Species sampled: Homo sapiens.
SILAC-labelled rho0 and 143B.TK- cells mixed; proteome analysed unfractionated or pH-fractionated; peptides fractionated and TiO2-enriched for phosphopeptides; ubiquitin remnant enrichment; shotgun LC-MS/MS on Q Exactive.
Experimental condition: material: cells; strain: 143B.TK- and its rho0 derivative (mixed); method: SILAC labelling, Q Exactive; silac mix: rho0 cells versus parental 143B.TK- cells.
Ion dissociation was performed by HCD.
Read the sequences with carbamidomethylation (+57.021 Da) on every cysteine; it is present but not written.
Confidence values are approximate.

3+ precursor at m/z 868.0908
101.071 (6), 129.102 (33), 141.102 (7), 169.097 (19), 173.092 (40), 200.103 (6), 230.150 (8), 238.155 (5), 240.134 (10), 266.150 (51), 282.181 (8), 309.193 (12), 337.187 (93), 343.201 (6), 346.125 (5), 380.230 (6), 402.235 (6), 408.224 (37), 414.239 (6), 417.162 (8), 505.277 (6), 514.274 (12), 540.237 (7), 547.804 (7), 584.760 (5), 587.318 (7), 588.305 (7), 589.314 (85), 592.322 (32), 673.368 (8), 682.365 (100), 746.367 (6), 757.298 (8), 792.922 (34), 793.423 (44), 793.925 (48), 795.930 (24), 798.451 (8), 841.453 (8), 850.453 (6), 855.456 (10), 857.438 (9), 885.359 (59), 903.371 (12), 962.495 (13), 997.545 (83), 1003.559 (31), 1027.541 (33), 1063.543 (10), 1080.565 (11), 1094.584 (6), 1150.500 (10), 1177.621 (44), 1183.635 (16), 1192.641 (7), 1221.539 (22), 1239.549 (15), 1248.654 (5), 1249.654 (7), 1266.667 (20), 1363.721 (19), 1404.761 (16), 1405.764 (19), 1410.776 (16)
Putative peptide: [Acetyl]-SSEAETQQPPAAPPAAPALSAADTKPG - strong
Theoretical neutral mass: 2601.2558 Da
Mass error: -2.0 ppm
Matched intensity: 56%
Taxon: Homo sapiens
Stretches of unproven order: S1-E3, E5-Q8, P9-A12, P14-A16, P17-L19, S20-D23, T24-K25, P26-G27
Peak identities: 173.092 is y2; 402.235 is y4; 746.367 is y8; 1027.541 is y11; 514.274 is y11++; 1266.667 is y14; 1363.721 is y15; 682.365 is y15++; 850.453 is y19++; 346.125 is b3; 417.162 is b4; 903.371 is b8; 1239.549 is b12; 1080.565 is y12-H2O; 1248.654 is y14-H2O; 792.922 is y18-H2O++; 793.423 is y18-NH3++; 757.298 is b7-H2O; 885.359 is b8-H2O; 1150.500 is b11-H2O; 1221.539 is b12-H2O; 240.134 is internal PAA; 266.150 is internal PPA; 282.181 is internal PAL; 337.187 is internal PPAA; 408.224 is internal PAAPA; 505.277 is internal PAAPPA; 101.071 is Q immonium; 793.925 is y18-NH3++ isotope; 1249.654 is y14-H2O isotope